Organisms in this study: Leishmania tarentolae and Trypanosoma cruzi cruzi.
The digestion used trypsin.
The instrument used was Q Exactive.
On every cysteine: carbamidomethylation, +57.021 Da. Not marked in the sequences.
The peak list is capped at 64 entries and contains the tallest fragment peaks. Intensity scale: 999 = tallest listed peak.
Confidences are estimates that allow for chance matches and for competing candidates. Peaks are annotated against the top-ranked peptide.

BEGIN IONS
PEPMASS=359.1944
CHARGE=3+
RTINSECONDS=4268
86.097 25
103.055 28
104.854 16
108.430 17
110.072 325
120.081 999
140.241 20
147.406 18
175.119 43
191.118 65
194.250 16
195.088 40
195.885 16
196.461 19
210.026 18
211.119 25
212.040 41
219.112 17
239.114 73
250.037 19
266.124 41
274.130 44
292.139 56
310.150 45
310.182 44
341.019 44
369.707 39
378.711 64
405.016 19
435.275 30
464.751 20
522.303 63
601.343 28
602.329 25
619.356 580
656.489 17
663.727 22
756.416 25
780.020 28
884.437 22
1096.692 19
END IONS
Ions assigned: 175.119 -> y1 +R | 435.275 -> y3 +FL | 522.303 -> y4 +S | 619.356 -> y5 +P | 310.182 -> y5²⁺ | 756.416 -> y6 +H | 378.711 -> y6²⁺ | 464.751 -> y8²⁺ +AT | 219.112 -> b2 +FA | 601.343 -> y5-H2O | 602.329 -> y5-NH3 | 369.707 -> y6-H2O²⁺ | 191.118 -> a2 | 211.119 -> int TH-CO | 239.114 -> int TH | 292.139 -> int ATH-H2O | 310.150 -> int ATH | 86.097 -> imm L/I | 110.072 -> imm H | 120.081 -> imm F
Peptide: FATHPSFLR [0.99]
Modified residues: none
Molecular formula: C51H74N14O12
Monoisotopic mass: 1074.5611 Da
Explained intensity: 83%
Bond coverage: 7 of 8
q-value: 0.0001
Observed mass: 1074.561 Da
Order taken from the database: F7-L8